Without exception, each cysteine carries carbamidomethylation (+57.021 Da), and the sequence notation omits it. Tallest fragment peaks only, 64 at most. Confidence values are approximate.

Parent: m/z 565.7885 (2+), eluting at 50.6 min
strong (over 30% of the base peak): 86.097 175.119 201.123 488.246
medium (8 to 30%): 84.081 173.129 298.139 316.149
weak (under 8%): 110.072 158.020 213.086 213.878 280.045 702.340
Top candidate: LSDIVDPTDR - 99%
PTMs: none | Formula: C47H79N13O19 | Calculated mass: 1129.5615 Da | Precursor mass error: +0.8 ppm | Cleavages seen: 5 of 9 | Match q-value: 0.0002 | Neutral mass: 1129.562 Da | Residues the ladder does not order: L1-S2, V5-D6, P7-D9
Ion assignments:
| m/z | ion |
|---|---|
| 86.10 | immonium L/I |
| 488.25 | y4 |
| 201.12 | b2 |
| 175.12 | y1 |
| 316.15 | b3 |
| 298.14 | b3-18 |
| 173.13 | a2 |
| 702.34 | y6 |
| 213.09 | int DP |

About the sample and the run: The sample was prepared from Microbacterium sp. LEw-1055. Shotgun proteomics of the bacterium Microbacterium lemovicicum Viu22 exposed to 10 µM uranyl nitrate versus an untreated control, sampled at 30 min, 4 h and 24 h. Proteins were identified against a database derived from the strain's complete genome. Sample details: strain: Viu22. Proteolysis: trypsin. The experiment used Q Exactive HF as its mass spectrometer.